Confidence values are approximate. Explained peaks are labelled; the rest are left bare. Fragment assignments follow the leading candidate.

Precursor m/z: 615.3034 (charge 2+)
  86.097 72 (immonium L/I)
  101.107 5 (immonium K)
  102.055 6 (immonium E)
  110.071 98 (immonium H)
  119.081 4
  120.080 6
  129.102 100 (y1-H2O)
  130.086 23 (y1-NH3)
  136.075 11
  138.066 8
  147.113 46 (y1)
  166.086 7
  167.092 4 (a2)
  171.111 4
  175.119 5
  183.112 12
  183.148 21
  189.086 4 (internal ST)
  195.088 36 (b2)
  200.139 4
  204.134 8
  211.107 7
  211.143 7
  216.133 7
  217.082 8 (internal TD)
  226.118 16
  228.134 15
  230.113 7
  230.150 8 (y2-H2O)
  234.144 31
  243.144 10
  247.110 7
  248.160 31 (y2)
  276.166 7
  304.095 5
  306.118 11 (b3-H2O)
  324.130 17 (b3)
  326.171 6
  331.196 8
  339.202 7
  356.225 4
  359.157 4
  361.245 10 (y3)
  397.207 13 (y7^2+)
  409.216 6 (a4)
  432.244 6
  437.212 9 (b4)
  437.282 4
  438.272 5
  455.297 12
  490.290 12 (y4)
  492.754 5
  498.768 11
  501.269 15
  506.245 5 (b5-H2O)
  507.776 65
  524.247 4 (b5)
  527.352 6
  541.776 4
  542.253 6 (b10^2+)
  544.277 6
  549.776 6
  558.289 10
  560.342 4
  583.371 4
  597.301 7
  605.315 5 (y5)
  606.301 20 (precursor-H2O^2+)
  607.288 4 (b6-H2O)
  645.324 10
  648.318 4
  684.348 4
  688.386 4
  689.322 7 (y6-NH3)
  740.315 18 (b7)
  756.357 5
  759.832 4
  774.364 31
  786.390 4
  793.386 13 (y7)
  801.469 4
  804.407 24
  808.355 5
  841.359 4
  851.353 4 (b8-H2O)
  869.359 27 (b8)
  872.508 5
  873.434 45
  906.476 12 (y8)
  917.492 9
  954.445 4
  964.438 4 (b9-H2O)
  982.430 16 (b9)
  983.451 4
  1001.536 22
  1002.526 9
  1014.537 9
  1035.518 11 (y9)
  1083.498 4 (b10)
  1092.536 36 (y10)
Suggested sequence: HGELSTDELTK, 0.99
PTMs: none; Formula: C51H84N14O21; Backbone bonds with an ion: 10 of 10; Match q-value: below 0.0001; Residues the ladder does not order: none
Probable second peptide in the scan: LNKVETFYSK (2+, m/z 614.83): b2 228.134, y2 234.144, b4 455.297, y4 544.277, y5 645.324, y6 774.364, y7 873.434

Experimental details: Material from Maribacter sp. MAR_2009_72 was analysed. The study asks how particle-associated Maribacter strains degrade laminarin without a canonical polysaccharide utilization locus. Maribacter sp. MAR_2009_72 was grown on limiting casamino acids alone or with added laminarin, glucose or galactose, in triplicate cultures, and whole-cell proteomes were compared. Sample details: strain: MAR_2009_72 (DSM 29384); material: cells; medium: HaHa_100V with 0.3 g/L casamino acids; treatment: galactose; dose: 2 g/L; time: harvest at OD600 0.25. The digesting enzyme was trypsin. The mass spectrometer used was Q Exactive HF, with HCD as the fragmentation method.